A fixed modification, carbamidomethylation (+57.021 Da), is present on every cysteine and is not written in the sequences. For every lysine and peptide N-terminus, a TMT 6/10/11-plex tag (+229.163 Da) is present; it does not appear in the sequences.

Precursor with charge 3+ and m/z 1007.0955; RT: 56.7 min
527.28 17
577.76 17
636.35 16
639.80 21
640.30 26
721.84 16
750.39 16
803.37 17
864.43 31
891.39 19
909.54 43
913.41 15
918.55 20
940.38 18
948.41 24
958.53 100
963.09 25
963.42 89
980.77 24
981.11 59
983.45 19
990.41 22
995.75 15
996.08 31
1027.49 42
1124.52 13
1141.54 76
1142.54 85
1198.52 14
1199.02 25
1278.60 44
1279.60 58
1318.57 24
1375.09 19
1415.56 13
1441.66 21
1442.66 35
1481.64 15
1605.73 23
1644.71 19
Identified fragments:
m/z 636.35: y(5)
m/z 750.39: y(6)
m/z 864.43: y(7)
m/z 1027.49: y(8)
m/z 1141.54: y(9)
m/z 1278.60: y(10)
m/z 639.80: y(10)^2
m/z 1441.66: y(11)
m/z 1415.56: b(10)
m/z 1124.52: y(9)-NH3
m/z 527.28: b(3)-H3PO4
m/z 983.45: b(7)-H3PO4
m/z 640.30: y(10)^2 iso1
m/z 1142.54: y(9) iso1
m/z 1279.60: y(10) iso1
m/z 1442.66: y(11) iso1
Sequences that fit:
1. NNS[Phospho]NNNNNGYYYHNYNNGYQIR: 90%
Calculated mass: 3018.2634 Da
Source protein: Protein serine/threonine kinase-1 (PF3D7_1445400, Q8IL19)
Location: 55-76
Taxon: Plasmodium falciparum
Neutral mass: 3018.265 Da

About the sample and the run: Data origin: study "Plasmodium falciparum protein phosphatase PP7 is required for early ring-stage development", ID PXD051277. The sample material stems from Plasmodium falciparum 3D7. Conditions of this sample: strain: 3D7 DiCre PP7-HA:loxP; material: schizonts (saponin-lysed parasite pellet); medium: RPMI 1640 with Albumax II in human erythrocytes; extract: SMOAC phosphopeptide enrichment, basic reversed-phase fractionation; tmt channels: vehicle (DMSO) vs rapamycin-induced PP7 disruption, 5 each; fraction: fraction 4. Digestion of the proteins employed trypsin. MS instrument: Orbitrap Eclipse | fragmentation: CID.